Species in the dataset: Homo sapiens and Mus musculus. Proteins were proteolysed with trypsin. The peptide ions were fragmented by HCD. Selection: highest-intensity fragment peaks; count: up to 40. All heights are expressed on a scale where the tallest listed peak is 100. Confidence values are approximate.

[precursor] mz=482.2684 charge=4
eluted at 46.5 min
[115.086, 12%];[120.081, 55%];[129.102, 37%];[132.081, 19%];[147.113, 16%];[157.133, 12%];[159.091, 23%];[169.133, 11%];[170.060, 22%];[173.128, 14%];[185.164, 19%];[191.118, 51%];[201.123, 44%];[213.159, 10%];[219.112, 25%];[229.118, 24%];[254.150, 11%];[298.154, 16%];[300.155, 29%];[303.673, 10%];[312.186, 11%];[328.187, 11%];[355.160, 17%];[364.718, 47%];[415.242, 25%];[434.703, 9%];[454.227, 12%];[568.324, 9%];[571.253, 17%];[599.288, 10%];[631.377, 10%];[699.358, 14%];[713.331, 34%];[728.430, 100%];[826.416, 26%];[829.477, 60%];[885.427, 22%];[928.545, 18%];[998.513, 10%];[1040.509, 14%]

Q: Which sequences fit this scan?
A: WKPVGMADLVTPEQVKK
Confidence in the match: secure, 99%

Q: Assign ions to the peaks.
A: 129.102 (y1-H2O+) | 147.113 (y1+) | 159.091 (W immonium) | 173.128 (internal VT-CO) | 185.164 (internal LV-CO) | 201.123 (internal VT) | 213.159 (internal LV) | 229.118 (internal DL) | 254.150 (internal PVG) | 298.154 (b2-NH3+) | 300.155 (internal ADL) | 328.187 (internal DLV) | 355.160 (internal PEQ) | 364.718 (y6++) | 415.242 (y7++) | 434.703 (b8-NH3++) | 454.227 (internal PEQV) | 568.324 (b5+) | 571.253 (internal PVGMAD) | 631.377 (y5+) | 699.358 (b6+) | 728.430 (y6+) | 829.477 (y7+) | 885.427 (b8+) | 928.545 (y8+) | 998.513 (b9+)
Probably co-isolated: AFALDVINSAHER (3+, m/z 481.58): 219.112 (b2+) | 599.288 (y5+) | 713.331 (y6+) | 826.416 (y7+) | 1040.509 (y9+)